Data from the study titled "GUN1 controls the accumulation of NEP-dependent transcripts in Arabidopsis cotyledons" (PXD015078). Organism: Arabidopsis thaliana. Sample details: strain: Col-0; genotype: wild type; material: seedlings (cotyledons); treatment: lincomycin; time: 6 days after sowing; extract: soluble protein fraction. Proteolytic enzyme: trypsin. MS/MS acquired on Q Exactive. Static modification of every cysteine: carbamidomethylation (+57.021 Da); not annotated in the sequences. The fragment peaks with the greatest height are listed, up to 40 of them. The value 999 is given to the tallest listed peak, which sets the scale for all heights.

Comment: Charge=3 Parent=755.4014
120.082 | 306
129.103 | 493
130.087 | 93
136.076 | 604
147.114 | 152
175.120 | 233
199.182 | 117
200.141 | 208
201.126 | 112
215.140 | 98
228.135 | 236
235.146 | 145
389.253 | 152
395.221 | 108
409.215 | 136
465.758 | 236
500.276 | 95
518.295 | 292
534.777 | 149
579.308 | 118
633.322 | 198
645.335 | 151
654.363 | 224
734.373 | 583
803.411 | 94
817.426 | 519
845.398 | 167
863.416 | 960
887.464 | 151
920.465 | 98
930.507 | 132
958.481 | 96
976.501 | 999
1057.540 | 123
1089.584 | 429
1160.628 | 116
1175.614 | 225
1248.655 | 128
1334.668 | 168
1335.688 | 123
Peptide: NLKPSNYLSSAILETDETLR
Chance of being right: 99%
Competing matches: none found
Theoretical neutral mass: 2263.1696 Da; Precursor error: +5.6 ppm; Share of listed intensity explained: 72%; Bond coverage: 13 of 19; Observed mass: 2263.182 Da; Order taken from the database: N1-L2, K3-N6, T18-L19
Peaks accounted for:
  976.501 y8
  863.416 y7
  136.076 imm(Y)
  734.373 y6
  817.426 b7
  1089.584 y9
  518.295 y4
  228.135 b2
  465.758 b8 2+
  175.120 y1
  1175.614 b11
  654.363 b6
  200.141 a2
  633.322 y5
  845.398 y7-H2O
  389.253 y3
  409.215 b7 2+
  930.507 b8
  579.308 b11-H2O 2+
  1160.628 y10
  201.126 int. LS
  215.140 int. TL
  958.481 y8-H2O